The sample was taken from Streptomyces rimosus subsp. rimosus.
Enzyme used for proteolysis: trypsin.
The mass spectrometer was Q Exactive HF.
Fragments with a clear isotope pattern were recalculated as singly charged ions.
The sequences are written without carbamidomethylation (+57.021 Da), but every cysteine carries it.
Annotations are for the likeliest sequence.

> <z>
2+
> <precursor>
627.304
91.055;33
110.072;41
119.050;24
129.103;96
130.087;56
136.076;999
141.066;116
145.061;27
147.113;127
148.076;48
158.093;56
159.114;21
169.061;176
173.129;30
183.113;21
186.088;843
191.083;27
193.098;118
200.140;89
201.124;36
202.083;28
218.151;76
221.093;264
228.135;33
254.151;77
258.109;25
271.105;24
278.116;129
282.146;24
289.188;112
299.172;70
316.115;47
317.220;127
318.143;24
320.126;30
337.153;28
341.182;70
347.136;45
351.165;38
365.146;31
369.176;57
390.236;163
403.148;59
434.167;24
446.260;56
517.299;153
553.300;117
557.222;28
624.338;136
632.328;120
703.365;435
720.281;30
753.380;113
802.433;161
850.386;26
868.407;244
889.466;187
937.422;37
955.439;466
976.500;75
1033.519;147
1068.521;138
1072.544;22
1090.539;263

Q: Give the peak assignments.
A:
- 129.103: y1-H2O+
- 130.087: y1-NH3+
- 136.076: imm. Y
- 145.061: GS internal
- 147.113: y1+
- 193.098: a2+
- 202.083: GGS internal
- 221.093: b2+
- 258.109: ADA internal
- 278.116: b3+
- 316.115: DAE internal
- 317.220: y3+
- 337.153: a4+
- 347.136: b4-H2O+
- 365.146: b4+
- 434.167: b5-H2O+
- 446.260: y4+
- 517.299: y5+
- 632.328: y6+
- 703.365: y7+
- 802.433: y8+
- 889.466: y9+
- 976.500: y10+
- 1033.519: y11+
- 1090.539: y12+

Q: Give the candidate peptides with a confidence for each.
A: YGGSSVADAEGIK - 0.99

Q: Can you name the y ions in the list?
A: y1, y3, y4, y5, y6, y7, y8, y9, y10, y11 and y12.

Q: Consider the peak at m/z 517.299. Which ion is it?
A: Assignment for m/z 517.299: y5+, i.e. the last 5 residues (AEGIK), charge 1+.

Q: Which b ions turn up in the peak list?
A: b2, b3 and b4.

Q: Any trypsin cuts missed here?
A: No.